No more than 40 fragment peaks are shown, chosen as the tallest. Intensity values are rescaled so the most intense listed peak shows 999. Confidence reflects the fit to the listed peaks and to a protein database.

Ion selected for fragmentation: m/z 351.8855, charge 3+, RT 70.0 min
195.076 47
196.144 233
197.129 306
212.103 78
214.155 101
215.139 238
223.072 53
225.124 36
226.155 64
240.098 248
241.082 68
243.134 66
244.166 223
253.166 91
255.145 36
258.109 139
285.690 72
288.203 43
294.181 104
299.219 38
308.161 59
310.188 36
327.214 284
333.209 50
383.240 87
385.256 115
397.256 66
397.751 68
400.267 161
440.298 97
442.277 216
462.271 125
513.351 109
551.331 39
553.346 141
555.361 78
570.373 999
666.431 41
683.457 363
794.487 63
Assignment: LEQIGLRPK, probability 0.99
Molecular formula: C47H84N14O13 | Intensity explained: 66% | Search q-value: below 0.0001 | Protein's organism: Chlorobaculum tepidum | Order not fixed by the main ion series: L1-E2, P8-K9
Peak annotations: {"570.373": "y5", "683.457": "y6", "327.214": "int(GLR)", "240.098": "int(EQ-H2O)", "215.139": "a2", "244.166": "y2", "400.267": "y3", "553.346": "y5-NH3", "258.109": "int(EQ)", "462.271": "y8-NH3++", "513.351": "y4", "440.298": "int(IGLR)", "383.240": "y3-NH3", "285.690": "y5++", "397.751": "y7-NH3++", "243.134": "b2", "226.155": "y2-H2O", "794.487": "y7-NH3", "666.431": "y6-NH3", "225.124": "b2-H2O"}

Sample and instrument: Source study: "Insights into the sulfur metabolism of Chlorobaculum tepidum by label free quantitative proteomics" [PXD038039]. Sample: Chlorobaculum tepidum TLS. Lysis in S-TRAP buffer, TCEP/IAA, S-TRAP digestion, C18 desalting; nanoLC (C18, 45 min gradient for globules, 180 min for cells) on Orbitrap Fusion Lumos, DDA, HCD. The sample: material: whole cell lysate; time: 40 hours post incubation. Digestion of the proteins employed trypsin. The peptide ions were fragmented by HCD.